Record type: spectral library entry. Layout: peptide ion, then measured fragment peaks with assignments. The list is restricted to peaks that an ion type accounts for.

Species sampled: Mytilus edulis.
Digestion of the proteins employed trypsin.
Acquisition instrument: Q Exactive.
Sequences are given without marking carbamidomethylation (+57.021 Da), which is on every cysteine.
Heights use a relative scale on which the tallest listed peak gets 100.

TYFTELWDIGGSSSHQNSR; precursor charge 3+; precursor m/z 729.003
159.091	20	immonium W
175.118	21	y1
201.123	29	int. DI-CO
213.086	6	int. TE-H2O
228.134	18	int. IGG
229.117	18	int. DI
231.095	7	int. TE
237.122	84	a2
245.126	6	y2-NH3
265.117	27	b2
415.198	11	int. LWD
491.246	6	int. FTEL
504.251	8	y4
565.269	20	y11++
641.316	8	y5
815.375	11	y7
959.428	19	y9
999.434	7	y10-NH3
1016.442	100	y10
1129.528	35	y11
1244.559	38	y12
1430.652	8	y13
1431.649	11	y13 13C
Match confidence: 99%

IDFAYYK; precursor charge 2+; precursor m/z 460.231
84.081	5	immonium K-NH3
86.096	100	immonium L/I
120.080	21	immonium F
129.102	8	y1-H2O
130.086	4	y1-NH3
136.075	15	immonium Y
147.112	10	y1
191.118	1	int. FA-CO
201.122	9	a2
207.112	1	int. AY-CO
219.111	4	int. FA
229.118	6	b2
235.107	6	int. AY
263.101	11	int. DF
292.165	3	y2-H2O
310.175	16	y2
334.138	15	int. DFA
382.175	4	int. FAY
473.238	8	y3
497.199	2	int. DFAY
544.274	5	y4
691.342	6	y5
806.370	7	y6
Match confidence: 99%

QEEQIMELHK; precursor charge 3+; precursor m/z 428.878
101.071	30	a1
102.055	38	immonium E
104.053	49	immonium M
110.071	92	immonium H
129.102	100	y1-H2O
130.086	28	y1-NH3
147.112	45	y1
223.154	7	int. LH-CO
230.113	8	a2
240.097	39	b2-H2O
241.081	35	b2-NH3
251.149	24	int. LH
258.107	22	b2
261.089	9	int. ME
266.160	31	y2-H2O
284.171	49	y2
362.181	9	int. ELH-H2O
369.138	21	b3-H2O
370.120	12	b3-NH3
380.191	20	int. ELH
387.149	16	b3
397.255	25	y3
497.196	50	b4-H2O
508.288	18	y4-H2O
515.209	11	b4
526.297	43	y4
610.283	12	b5-H2O
657.337	58	y5
770.414	13	y6
Match confidence: 99%

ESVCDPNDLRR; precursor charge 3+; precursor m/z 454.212
102.055	6	a1
112.087	3	immonium R-NH3
133.043	10	immonium C(cam)
175.118	14	y1
189.087	4	a2
199.071	5	b2-H2O
217.082	3	b2
222.655	11	y3++
276.064	5	int. CD
327.128	5	int. DPN
377.203	9	y6-NH3++
385.716	100	y6++
427.275	2	y3-NH3
443.229	5	y7++
444.302	5	y3
514.731	3	y8-NH3++
523.244	21	y8++
572.778	5	y9++
596.315	4	int. PNDLR
753.400	6	y6-NH3
Match confidence: 99%

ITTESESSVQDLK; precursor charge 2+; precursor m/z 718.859
101.071	5	immonium Q
102.055	12	immonium E
129.102	26	y1-H2O
130.086	22	y1-NH3
147.112	21	y1
175.105	3	int. TT-CO
185.091	28	int. TT-H2O
187.143	52	a2
189.086	4	int. ES-CO
197.128	28	b2-H2O
203.102	42	int. TT
213.086	5	int. TE-H2O
215.138	28	b2
217.081	11	int. ES
231.097	27	int. TE
244.091	10	int. QD
260.196	27	y2
298.175	23	b3-H2O
300.118	4	int. TES-H2O
304.112	4	int. SES
318.128	11	int. TES
343.160	4	int. VQD
357.176	4	int. QDL
375.224	27	y3
427.214	4	b4-H2O
485.270	10	y4-H2O
486.255	14	y4-NH3
503.281	25	y4
602.346	15	y5
602.784	11	y11-H2O++
689.385	22	y6
776.411	54	y7
905.446	28	y8
974.472	6	y9-H2O
975.458	4	y9-NH3
992.487	100	y9
1103.519	5	y10-H2O
1121.534	29	y10
1204.559	4	y11-H2O
1222.581	60	y11
1323.625	18	y12
Match confidence: 99%

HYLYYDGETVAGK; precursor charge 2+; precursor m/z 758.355
110.071	100	immonium H
129.102	35	y1-H2O
130.086	12	y1-NH3
136.075	27	immonium Y
147.112	16	y1
186.124	8	y2-H2O
187.070	2	int. GE
187.106	3	y2-NH3
201.123	2	int. TV
204.133	29	y2
249.158	10	int. YL-CO
273.133	81	a2
275.170	33	y3
277.152	8	int. YL
279.096	4	int. YD
301.128	82	b2
374.238	9	y4
396.201	59	b3-H2O
403.144	3	int. DGET
414.211	18	b3
440.215	5	int. YLY
465.157	6	int. YDGE
475.285	14	y5
549.278	6	a4
577.276	10	b4
661.352	18	y7
740.338	8	b5
776.375	10	y8
855.366	11	b6
939.432	15	y9
1102.500	19	y10
1124.460	13	b9-H2O
1142.471	12	b9
1197.563	4	y11-H2O
1215.589	28	y11
1312.579	3	b11
1378.648	9	y12
Match confidence: 99%